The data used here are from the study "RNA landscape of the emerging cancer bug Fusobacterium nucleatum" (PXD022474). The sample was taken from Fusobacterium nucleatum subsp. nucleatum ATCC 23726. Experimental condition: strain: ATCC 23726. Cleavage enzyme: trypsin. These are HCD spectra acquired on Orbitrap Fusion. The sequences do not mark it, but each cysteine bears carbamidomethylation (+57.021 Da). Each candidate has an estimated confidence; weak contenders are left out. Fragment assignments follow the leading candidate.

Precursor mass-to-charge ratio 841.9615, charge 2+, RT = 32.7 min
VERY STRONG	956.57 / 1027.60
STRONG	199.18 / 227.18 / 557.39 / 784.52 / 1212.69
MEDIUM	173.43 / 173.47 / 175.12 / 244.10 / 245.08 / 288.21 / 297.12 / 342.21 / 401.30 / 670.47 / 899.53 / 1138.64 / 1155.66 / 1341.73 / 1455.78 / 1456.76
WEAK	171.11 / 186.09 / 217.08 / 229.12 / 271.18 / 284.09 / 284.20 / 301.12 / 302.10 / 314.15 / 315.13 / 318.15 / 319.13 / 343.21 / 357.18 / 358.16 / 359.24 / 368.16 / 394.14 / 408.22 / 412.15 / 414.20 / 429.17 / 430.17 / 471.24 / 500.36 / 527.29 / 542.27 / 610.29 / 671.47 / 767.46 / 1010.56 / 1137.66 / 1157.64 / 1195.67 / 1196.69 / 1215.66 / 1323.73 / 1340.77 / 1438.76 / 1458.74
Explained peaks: internal IG (171.11), y1 (175.12), internal GQ (186.09), a2 (199.18), internal DQ[Deamidated]-CO (217.08), b2 (227.18), internal LD (229.12), internal AGD (244.10), internal DQ[Deamidated] (245.08), y2-NH3 (271.18), y2 (288.21), internal DQ[Deamidated]G (302.10), internal GQAG (314.15), internal Q[Deamidated]GQ (315.13), b3 (342.21), internal LDQ[Deamidated] (358.16), y3 (401.30), y4 (500.36), y5 (557.39), y6 (670.47), y7 (784.52), y9 (956.57), y10 (1027.60), y11-H2O (1137.66), y11-NH3 (1138.64), y11 (1155.66), y12-NH3 (1195.67), y12 (1212.69), y13-H2O (1323.73), y13 (1341.73), y14-H2O (1438.76), y14 (1456.76)
Sequence: LLDQ[Deamidated]GQAGDNIGVLLR [moderate, 75%] or LLDQGQAGDNIGVLLR selected as M+1 [very weak, 25%]
Protein: Elongation factor Tu (tuf, Q8R603)